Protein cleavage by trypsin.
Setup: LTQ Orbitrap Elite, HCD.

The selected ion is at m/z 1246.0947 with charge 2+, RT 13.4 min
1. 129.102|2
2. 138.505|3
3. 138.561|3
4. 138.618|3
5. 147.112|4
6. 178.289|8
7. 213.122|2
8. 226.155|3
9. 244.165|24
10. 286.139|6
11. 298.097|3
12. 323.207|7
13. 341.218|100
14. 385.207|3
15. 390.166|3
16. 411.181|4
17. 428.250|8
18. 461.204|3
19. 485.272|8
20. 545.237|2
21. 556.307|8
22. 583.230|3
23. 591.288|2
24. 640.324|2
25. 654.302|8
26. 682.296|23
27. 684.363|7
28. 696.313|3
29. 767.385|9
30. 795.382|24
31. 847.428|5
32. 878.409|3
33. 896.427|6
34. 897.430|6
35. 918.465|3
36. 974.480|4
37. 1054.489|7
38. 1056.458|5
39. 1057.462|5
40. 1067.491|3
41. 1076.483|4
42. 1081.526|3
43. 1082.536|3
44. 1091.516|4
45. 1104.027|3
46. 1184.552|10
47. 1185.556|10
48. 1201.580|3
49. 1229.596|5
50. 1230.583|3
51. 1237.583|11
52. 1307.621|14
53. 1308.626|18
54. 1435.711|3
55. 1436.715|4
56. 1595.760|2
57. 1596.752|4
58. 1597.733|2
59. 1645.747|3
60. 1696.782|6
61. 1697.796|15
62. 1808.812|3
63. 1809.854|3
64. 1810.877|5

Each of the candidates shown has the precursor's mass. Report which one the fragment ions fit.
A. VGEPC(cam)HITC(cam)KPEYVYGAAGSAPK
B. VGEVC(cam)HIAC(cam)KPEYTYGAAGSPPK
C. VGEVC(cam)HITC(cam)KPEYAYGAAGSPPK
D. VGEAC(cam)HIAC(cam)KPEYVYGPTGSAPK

Option C, VGEVC(cam)HITC(cam)KPEYAYGAAGSPPK. Matching b and y ions: 3 for A, 15 for B, 22 for C and 3 for D.

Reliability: near certain, 99%
Peak identities: 129.10 -> a(2)+, 147.11 -> y(1)+, 226.16 -> y(2)-H2O+, 244.17 -> y(2)+, 286.14 -> b(3)+, 298.10 -> C(cam)H internal, 323.21 -> y(3)-H2O+, 341.22 -> y(3)+, 385.21 -> b(4)+, 390.17 -> PEY internal, 411.18 -> C(cam)HI internal, 428.25 -> y(4)+, 461.20 -> PEYA internal, 485.27 -> y(5)+, 545.24 -> b(5)+, 556.31 -> y(6)+, 654.30 -> a(6)+, 682.30 -> b(6)+, 684.36 -> y(8)+, 767.39 -> a(7)+, 795.38 -> b(7)+, 847.43 -> y(9)+, 878.41 -> b(8)-H2O+, 896.43 -> b(8)+, 897.43 -> b(8)+ M+1, 918.47 -> y(10)+, 1056.46 -> b(9)+, 1057.46 -> b(9)+ M+1, 1081.53 -> y(11)+, 1082.54 -> y(11)+ M+1, 1184.55 -> b(10)+, 1185.56 -> b(10)+ M+1, 1237.58 -> p-NH3++, 1307.62 -> y(13)+, 1308.63 -> y(13)+ M+1, 1435.71 -> y(14)+, 1436.72 -> y(14)+ M+1, 1595.76 -> y(15)+, 1596.75 -> y(15)+ M+1, 1696.78 -> y(16)+